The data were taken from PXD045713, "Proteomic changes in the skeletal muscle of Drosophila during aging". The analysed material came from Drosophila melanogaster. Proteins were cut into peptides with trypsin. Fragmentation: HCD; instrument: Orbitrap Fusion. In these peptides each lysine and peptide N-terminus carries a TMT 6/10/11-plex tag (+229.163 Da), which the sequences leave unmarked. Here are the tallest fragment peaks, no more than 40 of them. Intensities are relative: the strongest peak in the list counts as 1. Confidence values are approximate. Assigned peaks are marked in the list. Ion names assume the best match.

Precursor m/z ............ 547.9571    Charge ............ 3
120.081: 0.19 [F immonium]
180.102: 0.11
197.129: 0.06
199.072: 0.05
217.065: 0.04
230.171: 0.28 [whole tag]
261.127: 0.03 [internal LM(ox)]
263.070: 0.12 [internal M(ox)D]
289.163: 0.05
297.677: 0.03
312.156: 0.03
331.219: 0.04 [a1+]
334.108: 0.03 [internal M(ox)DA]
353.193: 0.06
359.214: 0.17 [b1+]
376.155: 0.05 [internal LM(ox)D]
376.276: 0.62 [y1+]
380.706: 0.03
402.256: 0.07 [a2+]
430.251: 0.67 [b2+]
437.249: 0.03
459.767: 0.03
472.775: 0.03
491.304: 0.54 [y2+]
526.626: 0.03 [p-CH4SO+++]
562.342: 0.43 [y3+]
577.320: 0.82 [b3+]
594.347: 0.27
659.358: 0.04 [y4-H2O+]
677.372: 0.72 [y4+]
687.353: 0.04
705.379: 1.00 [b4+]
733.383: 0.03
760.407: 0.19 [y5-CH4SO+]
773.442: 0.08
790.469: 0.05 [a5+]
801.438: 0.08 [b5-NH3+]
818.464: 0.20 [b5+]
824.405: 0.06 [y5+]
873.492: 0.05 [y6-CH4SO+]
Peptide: EAFQLM(ox)DADK (confidence 0.99)
Mods: oxidation on M6 | Theoretical neutral mass: 1640.8486 Da | Error: +0.6 ppm | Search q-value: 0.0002 | Measured neutral mass: 1640.849 Da